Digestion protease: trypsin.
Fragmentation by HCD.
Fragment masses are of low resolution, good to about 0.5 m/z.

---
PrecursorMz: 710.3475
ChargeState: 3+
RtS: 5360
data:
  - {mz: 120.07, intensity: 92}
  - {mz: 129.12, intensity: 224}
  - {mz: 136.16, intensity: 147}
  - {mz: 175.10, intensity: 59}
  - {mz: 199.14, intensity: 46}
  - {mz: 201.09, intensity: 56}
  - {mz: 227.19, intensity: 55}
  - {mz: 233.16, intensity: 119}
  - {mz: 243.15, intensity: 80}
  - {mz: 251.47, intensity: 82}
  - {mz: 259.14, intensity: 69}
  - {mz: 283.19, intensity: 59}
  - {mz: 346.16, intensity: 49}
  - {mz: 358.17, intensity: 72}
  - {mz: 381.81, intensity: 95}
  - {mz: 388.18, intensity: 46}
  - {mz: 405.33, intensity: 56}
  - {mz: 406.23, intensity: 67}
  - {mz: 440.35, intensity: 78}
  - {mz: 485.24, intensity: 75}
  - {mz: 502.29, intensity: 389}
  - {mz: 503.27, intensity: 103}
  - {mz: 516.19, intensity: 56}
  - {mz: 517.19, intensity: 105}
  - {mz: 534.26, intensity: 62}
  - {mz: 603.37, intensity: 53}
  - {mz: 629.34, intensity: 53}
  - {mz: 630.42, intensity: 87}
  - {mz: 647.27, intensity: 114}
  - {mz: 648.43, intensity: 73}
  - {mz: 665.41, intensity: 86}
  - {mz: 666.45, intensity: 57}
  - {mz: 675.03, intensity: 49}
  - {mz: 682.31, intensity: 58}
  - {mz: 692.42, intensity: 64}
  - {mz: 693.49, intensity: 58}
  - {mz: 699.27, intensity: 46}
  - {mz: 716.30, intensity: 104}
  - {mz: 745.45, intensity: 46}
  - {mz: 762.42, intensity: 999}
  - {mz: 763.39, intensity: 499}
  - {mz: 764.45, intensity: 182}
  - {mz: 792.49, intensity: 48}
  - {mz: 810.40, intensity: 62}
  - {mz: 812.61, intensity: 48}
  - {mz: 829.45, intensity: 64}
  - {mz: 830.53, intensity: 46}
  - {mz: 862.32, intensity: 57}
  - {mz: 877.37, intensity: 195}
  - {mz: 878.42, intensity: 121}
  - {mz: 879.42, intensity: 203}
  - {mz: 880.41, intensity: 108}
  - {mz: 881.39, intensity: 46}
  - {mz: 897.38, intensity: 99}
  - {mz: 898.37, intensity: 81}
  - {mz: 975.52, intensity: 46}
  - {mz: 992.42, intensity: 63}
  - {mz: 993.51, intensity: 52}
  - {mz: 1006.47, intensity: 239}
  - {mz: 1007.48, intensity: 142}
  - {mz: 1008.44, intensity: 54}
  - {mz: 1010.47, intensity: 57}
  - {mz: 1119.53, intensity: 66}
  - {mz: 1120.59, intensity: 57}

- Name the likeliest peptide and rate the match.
  QFEELYSLLEDPYPMVR
Chance of being right: 99%

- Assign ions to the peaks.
  120.07 (imm. F), 136.16 (imm. Y), 175.10 (y1), 259.14 (b2-NH3), 381.81 (y6++), 485.24 (y4-NH3), 502.29 (y4), 503.27 (y4 M+1), 516.19 (b4-H2O), 517.19 (b4-NH3), 534.26 (b4), 629.34 (b5-H2O), 647.27 (b5), 665.41 (y5), 745.45 (y6-NH3), 762.42 (y6), 763.39 (y6 M+1), 810.40 (b6), 877.37 (y7), 878.42 (y7 M+1), 879.42 (b7-H2O), 897.38 (b7), 1006.47 (y8), 1007.48 (y8 M+1), 1010.47 (b8), 1119.53 (y9), 1120.59 (y9 M+1)

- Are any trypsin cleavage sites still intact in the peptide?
  No missed cleavages.

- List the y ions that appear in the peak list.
  y1, y4, y5, y6, y7, y8 and y9.

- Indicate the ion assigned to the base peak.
  m/z 762.42 is labelled y6, which refers to the last 6 residues (PYPMVR), charge 1+.